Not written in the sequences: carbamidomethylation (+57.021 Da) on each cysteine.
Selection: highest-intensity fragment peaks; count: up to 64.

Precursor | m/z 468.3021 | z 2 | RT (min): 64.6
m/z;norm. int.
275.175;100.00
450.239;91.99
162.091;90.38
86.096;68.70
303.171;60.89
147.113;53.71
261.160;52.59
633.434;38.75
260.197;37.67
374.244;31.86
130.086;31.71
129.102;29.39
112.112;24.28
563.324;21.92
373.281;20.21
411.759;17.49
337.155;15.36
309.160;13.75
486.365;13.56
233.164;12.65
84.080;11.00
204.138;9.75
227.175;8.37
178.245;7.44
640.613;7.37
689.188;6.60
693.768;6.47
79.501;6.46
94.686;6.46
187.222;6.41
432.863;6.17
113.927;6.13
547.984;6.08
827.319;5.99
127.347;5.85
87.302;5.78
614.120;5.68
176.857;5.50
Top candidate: [+26.0157]-IYFIIIK (fairly high, 85%)
Mods: an acetaldehyde adduct on the N-terminus
Mass error: +0.5 ppm
Backbone bonds with an ion: 5 of 6
Observed mass: 934.590 Da
Residues the ladder does not order: I1-Y2
Peak identities:
| m/z | ion |
|---|---|
| 84.080 | K-NH3 immonium |
| 86.096 | L/I immonium |
| 112.112 | a1 |
| 129.102 | y1-H2O |
| 130.086 | y1-NH3 |
| 147.113 | y1 |
| 227.175 | internal-II |
| 233.164 | internal-FI-CO |
| 260.197 | y2 |
| 261.160 | internal-FI |
| 275.175 | a2 |
| 303.171 | b2 |
| 373.281 | y3 |
| 374.244 | internal-FII |
| 450.239 | b3 |
| 486.365 | y4 |
| 563.324 | b4 |
| 633.434 | y5 |

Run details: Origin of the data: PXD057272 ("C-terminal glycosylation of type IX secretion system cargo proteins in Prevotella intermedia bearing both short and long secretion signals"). The origin of the sample is Prevotella intermedia ATCC 25611 = DSM 20706. Recorded for this sample: strain: ATCC 25611; medium: brain-heart infusion and tryptic soy broth with hemin, vitamin K and cysteine; time: 24 h growth. Protein cleavage by trypsin. Spectra from Orbitrap Fusion Lumos.